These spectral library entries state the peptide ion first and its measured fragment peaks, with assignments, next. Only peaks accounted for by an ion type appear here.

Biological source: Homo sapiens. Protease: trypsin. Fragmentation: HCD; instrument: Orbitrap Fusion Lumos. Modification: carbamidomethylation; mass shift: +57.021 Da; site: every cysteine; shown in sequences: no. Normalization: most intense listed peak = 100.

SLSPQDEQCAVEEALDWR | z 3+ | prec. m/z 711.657
'173.1280': 51 a2 | '201.1226': 33 b2 | '226.1183': 18 internal-PQ | '229.1166': 17 internal-VE
'288.1547': 27 b3 | '361.1991': 100 y2 | '476.2281': 30 y3 | '589.3113': 46 y4
'660.3523': 46 y5 | '789.3922': 52 y6 | '885.3888': 23 b8 | '900.4122': 23 y7-H2O
'918.4336': 100 y7 | '1017.4999': 71 y8
Certainty: near certain